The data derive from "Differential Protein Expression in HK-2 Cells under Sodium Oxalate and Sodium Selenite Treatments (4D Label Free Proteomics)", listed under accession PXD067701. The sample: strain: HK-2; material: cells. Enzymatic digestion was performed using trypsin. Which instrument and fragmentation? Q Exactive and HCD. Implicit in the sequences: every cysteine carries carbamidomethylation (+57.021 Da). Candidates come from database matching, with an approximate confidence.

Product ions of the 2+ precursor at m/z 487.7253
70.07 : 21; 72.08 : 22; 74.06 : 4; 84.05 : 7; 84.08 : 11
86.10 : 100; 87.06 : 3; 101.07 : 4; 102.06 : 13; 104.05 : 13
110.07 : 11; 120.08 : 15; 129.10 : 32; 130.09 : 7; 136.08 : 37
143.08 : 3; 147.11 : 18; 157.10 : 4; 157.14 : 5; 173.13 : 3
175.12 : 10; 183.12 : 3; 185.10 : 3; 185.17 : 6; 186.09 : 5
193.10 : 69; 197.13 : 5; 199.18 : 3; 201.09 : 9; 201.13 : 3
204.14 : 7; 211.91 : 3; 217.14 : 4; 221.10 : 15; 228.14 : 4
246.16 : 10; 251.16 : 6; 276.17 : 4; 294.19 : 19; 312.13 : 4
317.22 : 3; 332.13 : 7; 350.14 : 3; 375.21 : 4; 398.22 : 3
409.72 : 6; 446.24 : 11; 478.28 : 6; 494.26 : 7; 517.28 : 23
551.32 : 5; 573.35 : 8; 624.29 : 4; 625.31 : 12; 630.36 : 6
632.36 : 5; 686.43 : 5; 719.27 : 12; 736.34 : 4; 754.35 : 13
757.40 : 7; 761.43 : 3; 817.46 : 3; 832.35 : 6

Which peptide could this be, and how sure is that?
{"GYEMAEFK": "confident, 98%"}

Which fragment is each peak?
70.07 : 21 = ?; 72.08 : 22 = ?; 74.06 : 4 = ?; 84.05 : 7 = immonium E-H2O; 84.08 : 11 = immonium K-NH3
86.10 : 100 = ?; 87.06 : 3 = ?; 101.07 : 4 = ?; 102.06 : 13 = immonium E; 104.05 : 13 = immonium M
110.07 : 11 = ?; 120.08 : 15 = immonium F; 129.10 : 32 = y1-H2O; 130.09 : 7 = y1-NH3; 136.08 : 37 = immonium Y
143.08 : 3 = ?; 147.11 : 18 = y1; 157.10 : 4 = ?; 157.14 : 5 = ?; 173.13 : 3 = ?
175.12 : 10 = ?; 183.12 : 3 = ?; 185.10 : 3 = ?; 185.17 : 6 = ?; 186.09 : 5 = ?
193.10 : 69 = a2; 197.13 : 5 = ?; 199.18 : 3 = ?; 201.09 : 9 = ?; 201.13 : 3 = ?
204.14 : 7 = ?; 211.91 : 3 = ?; 217.14 : 4 = ?; 221.10 : 15 = b2; 228.14 : 4 = ?
246.16 : 10 = ?; 251.16 : 6 = ?; 276.17 : 4 = ?; 294.19 : 19 = y2; 312.13 : 4 = ?
317.22 : 3 = ?; 332.13 : 7 = b3-H2O; 350.14 : 3 = b3; 375.21 : 4 = ?; 398.22 : 3 = ?
409.72 : 6 = ?; 446.24 : 11 = ?; 478.28 : 6 = ?; 494.26 : 7 = y4; 517.28 : 23 = ?
551.32 : 5 = ?; 573.35 : 8 = ?; 624.29 : 4 = ?; 625.31 : 12 = y5; 630.36 : 6 = ?
632.36 : 5 = ?; 686.43 : 5 = ?; 719.27 : 12 = ?; 736.34 : 4 = y6-H2O; 754.35 : 13 = y6
757.40 : 7 = ?; 761.43 : 3 = ?; 817.46 : 3 = ?; 832.35 : 6 = ?

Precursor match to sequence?
Error in ppm: +14.9 (calculated m/z 487.7180).

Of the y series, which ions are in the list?
y1, y2, y4, y5 and y6.

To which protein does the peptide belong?
mRNA turnover protein 4 homolog (MRTO4, Q9UKD2), residues 194 to 201.

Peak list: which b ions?
b2 and b3.